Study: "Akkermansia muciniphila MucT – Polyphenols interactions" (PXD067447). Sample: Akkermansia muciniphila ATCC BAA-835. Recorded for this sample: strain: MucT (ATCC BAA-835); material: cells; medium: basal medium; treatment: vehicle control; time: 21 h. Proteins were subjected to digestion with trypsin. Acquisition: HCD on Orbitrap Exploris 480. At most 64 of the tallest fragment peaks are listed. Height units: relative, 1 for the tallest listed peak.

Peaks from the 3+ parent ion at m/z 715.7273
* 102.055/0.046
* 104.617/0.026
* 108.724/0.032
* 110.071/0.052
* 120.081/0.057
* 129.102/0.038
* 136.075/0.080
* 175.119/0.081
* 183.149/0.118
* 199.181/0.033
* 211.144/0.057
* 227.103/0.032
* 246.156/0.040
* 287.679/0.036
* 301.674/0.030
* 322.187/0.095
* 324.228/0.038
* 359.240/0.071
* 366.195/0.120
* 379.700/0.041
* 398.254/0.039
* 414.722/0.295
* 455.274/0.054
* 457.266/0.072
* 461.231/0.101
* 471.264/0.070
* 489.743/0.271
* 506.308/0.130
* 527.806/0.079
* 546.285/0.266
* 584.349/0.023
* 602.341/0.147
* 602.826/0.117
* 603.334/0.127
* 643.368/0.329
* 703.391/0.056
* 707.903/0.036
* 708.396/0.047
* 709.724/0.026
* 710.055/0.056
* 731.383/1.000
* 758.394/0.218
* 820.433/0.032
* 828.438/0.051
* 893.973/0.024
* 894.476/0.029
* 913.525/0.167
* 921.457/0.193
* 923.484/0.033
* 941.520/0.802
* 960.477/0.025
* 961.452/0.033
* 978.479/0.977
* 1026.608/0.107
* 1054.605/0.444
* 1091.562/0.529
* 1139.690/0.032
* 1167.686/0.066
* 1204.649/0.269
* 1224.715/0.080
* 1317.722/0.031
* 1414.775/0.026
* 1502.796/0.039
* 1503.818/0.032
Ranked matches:
* RLQGFEPILLGYDHFLAR (very high, 99%)
PTMs: none; Molecular formula: C101H153N27O25; Matched intensity: 96%; Backbone bonds with an ion: 15 of 17; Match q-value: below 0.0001; Source protein: D-3-phosphoglycerate dehydrogenase (Amuc_0705, B2UQ07); Position in protein: 157-174; Protein's organism: Akkermansia muciniphila
Assigned peaks: {"imm E": 102.055, "imm H": 110.071, "imm F": 120.081, "imm Y": 136.075, "y1": 175.119, "int(PI-CO)": 183.149, "int(PI)": 211.144, "int(EP)": 227.103, "y2": 246.156, "b5^2": 301.674, "y5^2": 322.187, "int(PIL)": 324.228, "y3": 359.240, "b6^2": 366.195, "y6^2": 379.700, "b3": 398.254, "b7^2": 414.722, "b4": 455.274, "y7^2": 461.231, "b8^2": 471.264, "y8^2": 489.743, "y4": 506.308, "b9^2": 527.806, "y9^2": 546.285, "b10^2": 584.349, "b5": 602.341, "y10^2": 602.826, "y10^2 isotope": 603.334, "y5": 643.368, "a6": 703.391, "p-H2O^3": 709.724, "p-NH3^3": 710.055, "b6": 731.383, "y6": 758.394, "b14^2": 820.433, "b7": 828.438, "b15^2": 893.973, "b15^2 isotope": 894.476, "a8": 913.525, "y7": 921.457, "b8": 941.520, "y8-H2O": 960.477, "y8-NH3": 961.452, "y8": 978.479, "a9": 1026.608, "b9": 1054.605, "y9": 1091.562, "a10": 1139.690, "b10": 1167.686, "y10": 1204.649, "b11": 1224.715, "y11": 1317.722, "y12": 1414.775, "b13": 1502.796}